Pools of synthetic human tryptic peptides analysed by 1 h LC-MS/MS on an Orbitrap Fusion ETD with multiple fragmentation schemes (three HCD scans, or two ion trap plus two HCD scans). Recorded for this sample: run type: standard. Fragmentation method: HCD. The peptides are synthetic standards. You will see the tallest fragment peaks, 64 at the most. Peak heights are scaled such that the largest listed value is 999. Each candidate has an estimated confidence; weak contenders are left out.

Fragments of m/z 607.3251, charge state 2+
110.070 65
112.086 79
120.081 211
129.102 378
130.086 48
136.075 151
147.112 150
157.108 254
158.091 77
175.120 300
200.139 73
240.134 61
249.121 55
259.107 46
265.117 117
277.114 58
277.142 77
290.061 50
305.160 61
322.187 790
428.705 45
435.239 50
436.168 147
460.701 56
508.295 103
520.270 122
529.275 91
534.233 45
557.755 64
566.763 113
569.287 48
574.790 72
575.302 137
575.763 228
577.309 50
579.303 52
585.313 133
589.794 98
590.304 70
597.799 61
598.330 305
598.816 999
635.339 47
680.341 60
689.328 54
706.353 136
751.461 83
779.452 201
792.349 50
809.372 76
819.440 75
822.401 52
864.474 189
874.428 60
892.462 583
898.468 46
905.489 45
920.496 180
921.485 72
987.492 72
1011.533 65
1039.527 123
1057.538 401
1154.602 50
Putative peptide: RHTLPASEFR (prob. 0.99)
Elemental formula: C53H84N18O15
Theoretical neutral mass: 1212.6364 Da
Precursor error: -0.6 ppm
Observed mass: 1212.636 Da
Ion assignments: 175.120: y1, 322.187: y2, 706.353: y6, 819.440: y7, 920.496: y8, 1057.538: y9, 529.275: y9++, 508.295: b4, 892.462: b8, 1039.527: b9, 520.270: b9++, 157.108: y1-H2O, 158.091: y1-NH3, 305.160: y2-NH3, 689.328: y6-NH3, 277.142: b2-NH3, 864.474: a8, 1011.533: a9, 598.330: precursor-H2O++, 598.816: precursor-NH3++, 110.070: imm(H), 112.086: imm(R-NH3), 120.081: imm(F)